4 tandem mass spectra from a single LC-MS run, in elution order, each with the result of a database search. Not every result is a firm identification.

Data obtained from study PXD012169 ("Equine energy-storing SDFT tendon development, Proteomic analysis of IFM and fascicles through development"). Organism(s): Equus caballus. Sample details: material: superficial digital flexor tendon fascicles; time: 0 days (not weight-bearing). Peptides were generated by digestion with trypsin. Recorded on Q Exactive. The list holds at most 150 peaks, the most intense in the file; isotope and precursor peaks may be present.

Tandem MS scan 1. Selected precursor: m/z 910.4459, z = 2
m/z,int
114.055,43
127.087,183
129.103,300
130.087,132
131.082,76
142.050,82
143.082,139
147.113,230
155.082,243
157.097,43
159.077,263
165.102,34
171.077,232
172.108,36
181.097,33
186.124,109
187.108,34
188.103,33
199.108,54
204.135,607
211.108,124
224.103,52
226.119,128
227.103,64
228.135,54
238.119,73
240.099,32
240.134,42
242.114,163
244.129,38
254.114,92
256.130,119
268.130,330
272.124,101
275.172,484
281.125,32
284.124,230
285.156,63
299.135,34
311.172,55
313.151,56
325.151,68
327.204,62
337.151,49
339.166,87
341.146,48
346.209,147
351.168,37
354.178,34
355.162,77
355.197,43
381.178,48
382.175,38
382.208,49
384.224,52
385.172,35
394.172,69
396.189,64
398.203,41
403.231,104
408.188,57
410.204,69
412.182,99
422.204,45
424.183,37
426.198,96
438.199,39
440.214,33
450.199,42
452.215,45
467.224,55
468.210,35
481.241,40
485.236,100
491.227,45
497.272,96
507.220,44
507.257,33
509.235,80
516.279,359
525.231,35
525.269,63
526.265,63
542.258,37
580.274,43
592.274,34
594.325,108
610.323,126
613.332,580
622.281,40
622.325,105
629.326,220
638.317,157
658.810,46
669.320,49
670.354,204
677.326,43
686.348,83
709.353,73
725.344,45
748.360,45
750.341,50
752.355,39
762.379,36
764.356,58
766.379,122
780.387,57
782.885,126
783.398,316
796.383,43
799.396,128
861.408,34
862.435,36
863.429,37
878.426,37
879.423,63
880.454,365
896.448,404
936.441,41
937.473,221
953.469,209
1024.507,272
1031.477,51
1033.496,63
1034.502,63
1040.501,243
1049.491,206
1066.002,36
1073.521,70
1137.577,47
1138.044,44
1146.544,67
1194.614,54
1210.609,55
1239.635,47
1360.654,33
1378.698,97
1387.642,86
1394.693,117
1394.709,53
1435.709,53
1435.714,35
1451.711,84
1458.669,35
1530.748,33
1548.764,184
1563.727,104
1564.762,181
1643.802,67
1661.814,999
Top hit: TGPP[Oxidation]GPSGISGP[Oxidation]P[Oxidation]GPP[Oxidation]GAAGK
Conf.: speculative, 35%
Lower-ranked matches: TGPP[Oxidation]GPSGISGPP[Oxidation]GP[Oxidation]P[Oxidation]GAAGK (speculative, 30%); TGPP[Oxidation]GP[Oxidation]SGISGPP[Oxidation]GPP[Oxidation]GAAGK (speculative, 5%)
Localization is not certain.
Assigned peaks (first sequence): 127.087 = internal GP-CO; 129.103 = y1-H2O+; 130.087 = y1-NH3+; 131.082 = a2+; 143.082 = internal AA; 147.113 = y1+; 155.082 = internal GP; 159.077 = b2+; 171.077 = internal P[Oxidation]G; 186.124 = y2-H2O+; 187.108 = y2-NH3+; 199.108 = internal P[Oxidation]P[Oxidation]-CO; 204.135 = y2+; 211.108 = internal PP[Oxidation]; 224.103 = internal GPS-H2O; 227.103 = internal P[Oxidation]P[Oxidation]; 228.135 = a3+; 238.119 = b3-H2O+; 242.114 = internal GPS; 256.130 = b3+; 268.130 = internal GPP[Oxidation]; 275.172 = y3+; 284.124 = internal GP[Oxidation]P[Oxidation]; 299.135 = internal GPSG; 313.151 = internal P[Oxidation]GAA; 325.151 = internal GPP[Oxidation]G; 339.166 = internal PP[Oxidation]GA; 341.146 = internal GP[Oxidation]P[Oxidation]G; 346.209 = y4+; 351.168 = b4-H2O+; 355.162 = internal P[Oxidation]GPS; 355.197 = internal PSGI; 381.178 = internal P[Oxidation]P[Oxidation]GP; 398.203 = a5+; 403.231 = y5+; 408.188 = b5-H2O+; 410.204 = internal PP[Oxidation]GAA; 412.182 = internal P[Oxidation]GPSG; 426.198 = b5+; 438.199 = internal P[Oxidation]GPP[Oxidation]G; 440.214 = y10-NH3++; 452.215 = internal PP[Oxidation]GPS; 467.224 = internal PP[Oxidation]GAAG; 509.235 = internal PP[Oxidation]GPSG; 516.279 = y6+; 525.269 = internal P[Oxidation]GPSGI; 592.274 = b7-H2O+; 613.332 = y7+; 670.354 = y8+; 762.379 = b9-H2O+; 766.379 = y9-NH3+; 780.387 = b9+; 782.885 = y18++; 783.398 = y9+; 879.423 = y10-NH3+; 896.448 = y10+; 936.441 = y11-NH3+; 953.469 = y11+; 1040.501 = y12+; 1210.609 = y14+; 1394.693 = y16+; 1451.711 = y17+; 1564.762 = y18+; 1643.802 = y19-H2O+; 1661.814 = y19+

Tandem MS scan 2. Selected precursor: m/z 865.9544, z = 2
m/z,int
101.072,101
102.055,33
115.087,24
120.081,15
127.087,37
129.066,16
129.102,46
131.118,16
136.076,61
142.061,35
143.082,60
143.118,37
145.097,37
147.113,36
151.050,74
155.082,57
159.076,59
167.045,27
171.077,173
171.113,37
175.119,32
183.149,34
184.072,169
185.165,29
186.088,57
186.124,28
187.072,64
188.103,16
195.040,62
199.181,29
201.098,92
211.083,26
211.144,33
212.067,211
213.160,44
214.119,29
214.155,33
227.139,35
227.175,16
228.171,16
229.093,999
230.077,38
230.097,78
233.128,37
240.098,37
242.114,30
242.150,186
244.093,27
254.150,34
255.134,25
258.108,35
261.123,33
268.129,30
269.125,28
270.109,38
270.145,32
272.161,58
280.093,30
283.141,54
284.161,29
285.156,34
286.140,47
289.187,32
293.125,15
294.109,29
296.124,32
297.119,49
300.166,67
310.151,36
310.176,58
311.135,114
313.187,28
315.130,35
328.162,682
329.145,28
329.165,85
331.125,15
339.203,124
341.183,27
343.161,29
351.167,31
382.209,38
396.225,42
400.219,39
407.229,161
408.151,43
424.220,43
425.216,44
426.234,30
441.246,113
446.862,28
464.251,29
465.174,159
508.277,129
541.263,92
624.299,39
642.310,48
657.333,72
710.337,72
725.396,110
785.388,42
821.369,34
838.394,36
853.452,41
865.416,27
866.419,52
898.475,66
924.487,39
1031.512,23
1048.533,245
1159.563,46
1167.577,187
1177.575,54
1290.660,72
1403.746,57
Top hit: NNVILQ[Deamidated]PLQSDTPYK
Conf.: firm, 99%
Lower-ranked matches: none close
Assigned peaks: 101.072 = imm Q; 129.102 = y1-H2O+; 136.076 = imm Y; 147.113 = y1+; 183.149 = internal PL-CO; 185.165 = internal VI-CO; 186.124 = internal NV-CO; 199.181 = internal IL-CO; 201.098 = a2+; 211.083 = b2-H2O+; 211.144 = internal PL; 212.067 = b2-NH3+; 213.160 = internal VI; 214.119 = internal NV; 214.155 = internal LQ-CO; 227.175 = internal IL; 229.093 = b2+; 230.097 = b2+ M+1; 233.128 = internal PY-CO; 242.150 = internal LQ; 261.123 = internal PY; 300.166 = a3+; 310.151 = b3-H2O+; 310.176 = y2+; 311.135 = b3-NH3+; 328.162 = b3+; 329.165 = b3+ M+1; 331.125 = internal QSD; 339.203 = internal PLQ; 407.229 = y3+; 424.220 = b4-NH3+; 426.234 = internal PLQS; 441.246 = b4+; 508.277 = y4+; 541.263 = internal PLQSD; 642.310 = internal PLQSDT; 710.337 = y6+; 821.369 = y7-NH3+; 838.394 = y7+; 1031.512 = y9-NH3+; 1048.533 = y9+; 1159.563 = y10-H2O+; 1177.575 = y10+; 1290.660 = y11+; 1403.746 = y12+

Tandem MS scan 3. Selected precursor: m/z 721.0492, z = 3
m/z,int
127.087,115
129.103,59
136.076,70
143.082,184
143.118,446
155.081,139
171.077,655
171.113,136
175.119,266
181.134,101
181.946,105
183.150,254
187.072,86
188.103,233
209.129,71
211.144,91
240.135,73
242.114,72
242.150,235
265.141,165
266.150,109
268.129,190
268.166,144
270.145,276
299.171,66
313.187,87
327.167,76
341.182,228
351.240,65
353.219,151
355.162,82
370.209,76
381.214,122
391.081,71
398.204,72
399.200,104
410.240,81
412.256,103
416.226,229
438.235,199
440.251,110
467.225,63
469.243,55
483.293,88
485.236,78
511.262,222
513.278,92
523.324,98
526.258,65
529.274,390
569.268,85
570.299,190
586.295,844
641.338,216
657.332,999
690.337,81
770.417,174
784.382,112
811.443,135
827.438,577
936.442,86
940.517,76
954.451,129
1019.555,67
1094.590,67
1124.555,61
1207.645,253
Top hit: GLP[Oxidation]GVAGSLGEP[Oxidation]GPLGIAGP[Oxidation]P[Oxidation]GAR
Conf.: fair, 70%
Lower-ranked matches: none close
Assigned peaks: 127.087 = internal GP-CO; 143.082 = internal P[Oxidation]G-CO; 143.118 = a2+; 155.081 = internal GP; 171.077 = internal P[Oxidation]G; 171.113 = b2+; 175.119 = y1+; 183.150 = internal PL-CO; 187.072 = internal GE; 211.144 = internal PL; 242.114 = internal AGP[Oxidation]; 242.150 = internal GIA; 265.141 = y5++; 266.150 = b3-H2O+; 268.129 = internal P[Oxidation]GP; 268.166 = internal GPL; 270.145 = internal P[Oxidation]GV; 299.171 = internal GIAG; 313.187 = a4+; 341.182 = b4+; 355.162 = internal AGP[Oxidation]P[Oxidation]; 381.214 = internal P[Oxidation]GPL; 398.204 = internal P[Oxidation]GVAG; 399.200 = y4-NH3+; 412.256 = a5+; 416.226 = y4+; 438.235 = internal P[Oxidation]GPLG; 440.251 = b5+; 485.236 = internal P[Oxidation]GVAGS; 529.274 = y5+; 569.268 = y6-NH3+; 586.295 = y6+; 657.332 = y7+; 770.417 = y8+; 827.438 = y9+; 940.517 = y10+; 1094.590 = y12+; 1124.555 = b13+; 1207.645 = y13+

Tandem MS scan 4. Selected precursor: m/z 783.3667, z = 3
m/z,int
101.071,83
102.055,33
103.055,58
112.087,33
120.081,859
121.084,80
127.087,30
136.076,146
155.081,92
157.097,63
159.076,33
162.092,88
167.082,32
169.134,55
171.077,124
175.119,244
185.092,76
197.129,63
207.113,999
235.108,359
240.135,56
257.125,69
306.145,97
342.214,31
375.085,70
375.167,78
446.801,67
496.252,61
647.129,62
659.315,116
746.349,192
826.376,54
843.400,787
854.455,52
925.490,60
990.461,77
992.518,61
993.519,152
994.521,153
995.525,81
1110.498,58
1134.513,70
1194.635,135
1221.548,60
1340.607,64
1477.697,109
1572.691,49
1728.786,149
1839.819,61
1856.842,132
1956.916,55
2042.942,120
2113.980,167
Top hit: SFASVQGVSLESGSFPSYSAYR + a sodium ion in place of a proton (+21.982 Da) (site open)
Conf.: good, 90%
Lower-ranked matches: none close
Assigned peaks: 101.071 = imm Q; 112.087 = imm R-NH3; 120.081 = imm F; 121.084 = imm F M+1; 136.076 = imm Y; 157.097 = internal GV; 159.076 = internal AS; 167.082 = internal PS-H2O; 175.119 = y1+; 185.092 = internal PS; 207.113 = a2+; 235.108 = b2+; 306.145 = b3+; 375.167 = b4-H2O+; 496.252 = y4+; 659.315 = y5+; 746.349 = y6+; 826.376 = y7-NH3+; 843.400 = y7+; 990.461 = y8+; 1110.498 = b11-NH3+; 1134.513 = y10+; 1221.548 = y11+; 1340.607 = b14-H2O+; 1572.691 = y14+; 1728.786 = y16+; 1839.819 = y17-NH3+; 1856.842 = y17+; 2042.942 = y19+; 2113.980 = y20+